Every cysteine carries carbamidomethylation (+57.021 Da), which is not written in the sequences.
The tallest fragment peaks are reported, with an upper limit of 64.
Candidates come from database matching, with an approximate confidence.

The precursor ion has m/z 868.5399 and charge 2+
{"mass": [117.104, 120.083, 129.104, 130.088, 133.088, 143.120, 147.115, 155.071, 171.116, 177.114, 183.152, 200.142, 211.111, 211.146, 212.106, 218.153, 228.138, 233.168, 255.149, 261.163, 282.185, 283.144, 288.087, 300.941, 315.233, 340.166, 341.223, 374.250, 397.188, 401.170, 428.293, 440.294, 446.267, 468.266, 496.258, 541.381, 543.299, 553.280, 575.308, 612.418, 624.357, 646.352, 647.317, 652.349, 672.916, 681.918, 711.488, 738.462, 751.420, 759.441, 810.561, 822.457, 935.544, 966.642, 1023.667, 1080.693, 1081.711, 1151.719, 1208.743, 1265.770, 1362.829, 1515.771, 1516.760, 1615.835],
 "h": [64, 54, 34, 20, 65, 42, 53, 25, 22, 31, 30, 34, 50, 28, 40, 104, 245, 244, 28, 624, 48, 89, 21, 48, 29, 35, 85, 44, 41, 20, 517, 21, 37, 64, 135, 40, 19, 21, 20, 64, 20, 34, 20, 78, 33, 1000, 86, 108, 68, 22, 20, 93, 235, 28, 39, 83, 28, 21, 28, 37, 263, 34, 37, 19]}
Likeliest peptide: IFIPGGAGGVGVVAIPIAK, 0.99
Molecular formula: C83H138N20O20
Calculated monoisotopic mass: 1735.0396 Da
Mass error: +14.7 ppm
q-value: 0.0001
Precursor neutral mass: 1735.065 Da
Order not fixed by the main ion series: I1-F2, V10-G11, P16-I17
Assignments: 120.083 = immonium F, 129.104 = y(1)-H2O, 130.088 = y(1)-NH3, 143.120 = internal VA-CO, 147.115 = y(1), 171.116 = internal VA, 183.152 = internal IP-CO, 200.142 = y(2)-H2O, 211.146 = internal IP, 212.106 = internal PGG, 218.153 = y(2), 233.168 = a(2), 261.163 = b(2), 282.185 = internal AIP, 283.144 = internal PGGA, 340.166 = internal PGGAG, 374.250 = b(3), 397.188 = internal PGGAGG, 428.293 = y(4), 541.381 = y(5), 612.418 = y(6), 681.918 = y(16)^2, 711.488 = y(7), 738.462 = y(17)^2, 810.561 = y(8), 966.642 = y(10), 1023.667 = y(11), 1080.693 = y(12), 1151.719 = y(13), 1208.743 = y(14), 1265.770 = y(15), 1362.829 = y(16)

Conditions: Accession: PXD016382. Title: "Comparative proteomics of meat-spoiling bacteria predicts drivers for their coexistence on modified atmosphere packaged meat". Sample details: material: bacterial cells; medium: meat simulation medium; time: exponential growth phase. Enzymatic digestion was performed using trypsin. Instrument and fragmentation method: Q Exactive HF-X, HCD.